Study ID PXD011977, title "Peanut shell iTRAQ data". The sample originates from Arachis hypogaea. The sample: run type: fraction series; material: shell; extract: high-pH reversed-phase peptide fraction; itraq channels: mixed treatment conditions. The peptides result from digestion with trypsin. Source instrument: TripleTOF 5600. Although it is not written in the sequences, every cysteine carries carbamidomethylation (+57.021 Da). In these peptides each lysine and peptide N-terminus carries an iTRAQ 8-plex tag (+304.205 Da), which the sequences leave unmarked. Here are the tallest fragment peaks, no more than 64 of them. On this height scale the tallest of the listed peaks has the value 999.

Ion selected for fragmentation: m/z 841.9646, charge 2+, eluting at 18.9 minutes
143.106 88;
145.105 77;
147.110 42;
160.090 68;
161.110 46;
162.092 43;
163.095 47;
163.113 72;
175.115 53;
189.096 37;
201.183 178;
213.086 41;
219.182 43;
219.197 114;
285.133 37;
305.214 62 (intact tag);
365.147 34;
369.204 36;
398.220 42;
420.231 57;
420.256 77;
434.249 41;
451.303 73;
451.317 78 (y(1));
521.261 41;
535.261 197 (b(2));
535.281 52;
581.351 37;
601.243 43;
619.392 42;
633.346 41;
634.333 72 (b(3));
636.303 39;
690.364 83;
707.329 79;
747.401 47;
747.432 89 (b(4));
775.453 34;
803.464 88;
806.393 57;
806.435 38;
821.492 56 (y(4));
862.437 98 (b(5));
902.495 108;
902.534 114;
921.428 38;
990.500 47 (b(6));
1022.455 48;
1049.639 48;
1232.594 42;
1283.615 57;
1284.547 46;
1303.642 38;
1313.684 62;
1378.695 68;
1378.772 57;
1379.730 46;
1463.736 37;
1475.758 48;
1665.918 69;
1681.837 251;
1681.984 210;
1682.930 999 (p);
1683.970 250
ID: DN(+0.98)VIDQIEK - medium, 75%
Neutral mass: 1681.915 Da